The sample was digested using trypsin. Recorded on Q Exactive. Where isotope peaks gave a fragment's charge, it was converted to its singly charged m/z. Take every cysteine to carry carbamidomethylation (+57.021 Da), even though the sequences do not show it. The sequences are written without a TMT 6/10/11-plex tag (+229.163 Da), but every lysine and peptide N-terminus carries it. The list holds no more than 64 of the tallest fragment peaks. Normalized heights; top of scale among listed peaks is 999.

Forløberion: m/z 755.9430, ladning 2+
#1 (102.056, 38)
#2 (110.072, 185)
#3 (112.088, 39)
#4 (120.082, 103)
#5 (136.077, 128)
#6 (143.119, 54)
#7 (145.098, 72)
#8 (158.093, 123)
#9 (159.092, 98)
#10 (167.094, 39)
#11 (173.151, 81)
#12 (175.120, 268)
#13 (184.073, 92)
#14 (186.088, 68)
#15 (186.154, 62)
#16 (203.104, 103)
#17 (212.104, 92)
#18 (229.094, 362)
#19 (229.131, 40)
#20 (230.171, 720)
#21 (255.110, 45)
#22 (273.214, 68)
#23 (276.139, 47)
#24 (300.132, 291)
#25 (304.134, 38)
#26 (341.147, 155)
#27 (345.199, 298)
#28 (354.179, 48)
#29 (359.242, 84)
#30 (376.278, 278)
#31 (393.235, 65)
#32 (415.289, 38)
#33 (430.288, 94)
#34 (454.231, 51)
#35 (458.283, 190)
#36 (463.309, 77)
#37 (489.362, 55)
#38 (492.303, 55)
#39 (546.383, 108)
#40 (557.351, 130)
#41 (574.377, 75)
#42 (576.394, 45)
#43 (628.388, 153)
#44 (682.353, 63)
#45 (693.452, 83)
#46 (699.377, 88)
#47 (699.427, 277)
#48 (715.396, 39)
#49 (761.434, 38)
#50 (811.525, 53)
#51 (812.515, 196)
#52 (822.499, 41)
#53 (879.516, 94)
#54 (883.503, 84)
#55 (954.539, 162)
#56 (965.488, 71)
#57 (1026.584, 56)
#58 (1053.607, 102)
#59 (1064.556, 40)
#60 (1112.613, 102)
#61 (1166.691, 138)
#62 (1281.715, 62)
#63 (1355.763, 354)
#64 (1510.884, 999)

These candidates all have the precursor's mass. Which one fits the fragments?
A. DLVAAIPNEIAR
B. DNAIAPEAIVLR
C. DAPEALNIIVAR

A (DLVAAIPNEIAR). Per candidate, the matched b and y ions number 13 for A, 3 for B and 3 for C.

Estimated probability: 0.99
Annotation: 175.120 y1; 359.242 y3; 699.377 y6; 883.503 y8; 954.539 y9; 1053.607 y10; 1166.691 y11; 345.199 b1; 458.283 b2; 557.351 b3; 628.388 b4; 699.427 b5; 812.515 b6; 158.093 y1-NH3; 229.131 y2-NH3; 682.353 y6-NH3; 430.288 a2; 1510.884 parent; 341.147 internal-PNE; 454.231 internal-IPNE; 102.056 E immonium; 112.088 R-NH3 immonium; 230.171 whole tag